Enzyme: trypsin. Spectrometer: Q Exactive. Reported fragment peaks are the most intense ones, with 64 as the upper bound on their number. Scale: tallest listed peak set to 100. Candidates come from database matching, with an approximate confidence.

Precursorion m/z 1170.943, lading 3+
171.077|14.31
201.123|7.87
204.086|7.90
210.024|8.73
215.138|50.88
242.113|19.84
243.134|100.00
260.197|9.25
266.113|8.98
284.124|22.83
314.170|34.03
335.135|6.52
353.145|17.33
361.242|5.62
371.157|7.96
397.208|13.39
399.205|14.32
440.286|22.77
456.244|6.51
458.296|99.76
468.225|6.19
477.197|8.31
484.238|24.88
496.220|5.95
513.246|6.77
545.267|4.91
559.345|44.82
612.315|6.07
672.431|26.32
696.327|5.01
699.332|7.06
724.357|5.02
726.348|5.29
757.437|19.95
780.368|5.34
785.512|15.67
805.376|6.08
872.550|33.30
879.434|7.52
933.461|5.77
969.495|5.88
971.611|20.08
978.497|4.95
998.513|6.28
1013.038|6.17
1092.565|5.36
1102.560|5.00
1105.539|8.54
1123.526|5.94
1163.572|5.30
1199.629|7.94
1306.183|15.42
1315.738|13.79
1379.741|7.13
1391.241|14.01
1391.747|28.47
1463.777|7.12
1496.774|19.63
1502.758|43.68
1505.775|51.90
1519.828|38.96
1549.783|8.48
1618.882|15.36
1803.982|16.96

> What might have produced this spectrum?
IEATSPMGLNVNLEHTGQVGFNTEVSILTPTLK - 0.99

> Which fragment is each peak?
internal SI 201.123, a2 215.138, b2 243.134, y2 260.197, b3 314.170, y3 361.242, b4-H2O 397.208, internal PMGL 399.205, y4-H2O 440.286, internal VNLE 456.244, y4 458.296, b5-H2O 484.238, internal PMGLN 513.246, y5 559.345, internal PMGLNV 612.315, y6 672.431, y7 785.512, y8 872.550, y9 971.611, y19-NH3++ 1013.038, y22++ 1199.629, y24++ 1306.183, y12 1315.738, y26++ 1391.241, y26++ 13C 1391.747, y28-NH3++ 1496.774, y14 1519.828, y15 1618.882, y17 1803.982

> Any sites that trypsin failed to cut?
Missed sites: 0.

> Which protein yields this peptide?
Apolipoprotein B-100 isoform X1 (apobb.1, A0A1S3M8X5), residues 1412 to 1444.

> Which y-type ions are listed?
y2, y3, y4, y5, y6, y7, y8, y9, y12, y14, y15, y17, y22, y24 and y26.

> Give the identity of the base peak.
The ion observed at m/z 243.134 is b2. It represents the first 2 residues (IE), charge 1+.